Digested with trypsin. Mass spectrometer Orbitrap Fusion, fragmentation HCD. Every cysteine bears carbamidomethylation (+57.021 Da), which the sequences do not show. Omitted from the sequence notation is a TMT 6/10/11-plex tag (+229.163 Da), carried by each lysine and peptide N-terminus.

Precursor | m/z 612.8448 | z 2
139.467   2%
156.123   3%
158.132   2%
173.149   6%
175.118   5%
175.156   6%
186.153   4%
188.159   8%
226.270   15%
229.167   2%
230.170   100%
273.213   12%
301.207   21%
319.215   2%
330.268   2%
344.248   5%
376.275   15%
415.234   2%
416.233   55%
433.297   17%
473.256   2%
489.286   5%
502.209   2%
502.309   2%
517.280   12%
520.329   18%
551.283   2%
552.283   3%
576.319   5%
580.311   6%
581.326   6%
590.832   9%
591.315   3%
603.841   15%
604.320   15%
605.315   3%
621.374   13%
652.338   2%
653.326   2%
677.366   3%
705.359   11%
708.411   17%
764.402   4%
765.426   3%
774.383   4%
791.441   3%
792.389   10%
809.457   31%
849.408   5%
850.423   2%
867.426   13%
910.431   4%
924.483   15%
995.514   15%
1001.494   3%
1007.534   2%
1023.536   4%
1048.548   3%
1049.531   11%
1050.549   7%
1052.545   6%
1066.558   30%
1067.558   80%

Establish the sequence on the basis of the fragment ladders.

From precursor m/z 612.8448 and charge 2+, the neutral mass comes to 1223.675 Da.

y series, read from the C-terminus, starting from water plus a proton (19.018):
y1 376.275: +357.257 = K(+229.16)
y2 433.297: +57.022 = G
y3 520.329: +87.032 = S
y4 621.374: +101.045 = T
y5 708.411: +87.037 = S
y6 809.457: +101.046 = T
y7 924.483: +115.026 = D
Between the last y ion and the whole peptide (MH+): 300.20 = A with the terminal +229.16

The b-ion series, read from the N-terminus, with a start of 1.007 (one proton):
b1 301.207: +300.200 = A with the terminal +229.16
b2 416.233: +115.026 = D
b3 517.280: +101.047 = T
b4 604.320: +87.040 = S
b5 705.359: +101.039 = T
b6 792.389: +87.030 = S
b7 849.408: +57.019 = G
Final b -> MH+ less water: 357.26 = K(+229.16)

Record: peptide ADTSTSGK, matched; mass 1223.676 Da, calculated.

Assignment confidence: 0.99
Identified fragments: 376.28 y1, 433.30 y2, 520.33 y3, 621.37 y4, 708.41 y5, 809.46 y6, 924.48 y7, 301.21 b1, 416.23 b2, 517.28 b3, 604.32 b4, 705.36 b5, 792.39 b6, 849.41 b7, 791.44 y6-H2O, 774.38 b6-H2O, 273.21 a1, 489.29 a3, 576.32 a4, 677.37 a5, 764.40 a6, 603.84 precursor-H2O++, 230.17 intact tag